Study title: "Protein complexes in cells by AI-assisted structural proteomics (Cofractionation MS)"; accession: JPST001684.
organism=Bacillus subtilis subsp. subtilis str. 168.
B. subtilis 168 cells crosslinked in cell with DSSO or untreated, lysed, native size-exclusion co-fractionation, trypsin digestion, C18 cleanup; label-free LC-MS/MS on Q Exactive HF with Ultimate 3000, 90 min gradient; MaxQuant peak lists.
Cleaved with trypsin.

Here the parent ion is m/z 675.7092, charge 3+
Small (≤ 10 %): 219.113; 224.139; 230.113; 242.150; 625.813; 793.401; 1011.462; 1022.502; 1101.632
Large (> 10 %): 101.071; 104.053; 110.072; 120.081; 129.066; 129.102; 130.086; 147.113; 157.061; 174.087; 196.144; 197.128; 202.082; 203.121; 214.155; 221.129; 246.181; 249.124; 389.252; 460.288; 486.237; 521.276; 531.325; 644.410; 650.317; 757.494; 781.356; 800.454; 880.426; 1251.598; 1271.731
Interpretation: QIFDIHGLDTQIIAASIR[Methyl] [40%]; else something unlisted [60%]
Precursor neutral mass: 2024.106 Da
Annotation: 101.071 is a1, 110.072 is imm(H), 120.081 is imm(F), 214.155 is a2, 224.139 is b2-H2O, 230.113 is internal TQ, 242.150 is b2, 389.252 is y3, 460.288 is y4, 486.237 is b4-H2O, 531.325 is y5, 625.813 is b11-H2O++, 644.410 is y6, 757.494 is y7, 793.401 is b7-H2O, 1022.502 is b9-NH3, 1101.632 is y10, 1251.598 is b11-NH3, 1271.731 is y12